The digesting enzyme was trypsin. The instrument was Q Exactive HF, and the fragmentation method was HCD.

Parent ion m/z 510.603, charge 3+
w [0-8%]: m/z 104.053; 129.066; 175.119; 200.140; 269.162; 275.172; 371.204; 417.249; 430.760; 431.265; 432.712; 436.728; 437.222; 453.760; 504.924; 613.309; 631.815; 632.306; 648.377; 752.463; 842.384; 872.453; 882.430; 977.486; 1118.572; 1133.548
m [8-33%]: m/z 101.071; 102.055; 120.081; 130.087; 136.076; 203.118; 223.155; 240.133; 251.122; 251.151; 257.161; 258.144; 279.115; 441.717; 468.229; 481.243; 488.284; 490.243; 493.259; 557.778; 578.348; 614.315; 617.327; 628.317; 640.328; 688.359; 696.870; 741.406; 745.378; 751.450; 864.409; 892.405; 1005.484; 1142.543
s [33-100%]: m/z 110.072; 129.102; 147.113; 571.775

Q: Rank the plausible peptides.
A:
1) HLADRMGTPYLQK (99%)

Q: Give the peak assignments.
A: 147.11 [y(1)]; 275.17 [y(2)]; 648.38 [y(5)]; 640.33 [y(11)^2]; 696.87 [y(12)^2]; 251.15 [b(2)]; 882.43 [b(8)]; 441.72 [b(8)^2]; 490.24 [b(9)^2]; 1142.54 [b(10)]; 571.78 [b(10)^2]; 628.32 [b(11)^2]; 129.10 [y(1)-H2O]; 130.09 [y(1)-NH3]; 257.16 [y(2)-H2O]; 258.14 [y(2)-NH3]; 631.82 [y(11)-NH3^2]; 688.36 [y(12)-NH3^2]; 864.41 [b(8)-H2O]; 432.71 [b(8)-H2O^2]; 481.24 [b(9)-H2O^2]; 223.16 [a(2)]; 504.92 [precursor-NH3^3]; 101.07 [imm(Q)]; 104.05 [imm(M)]; 110.07 [imm(H)]; 136.08 [imm(Y)]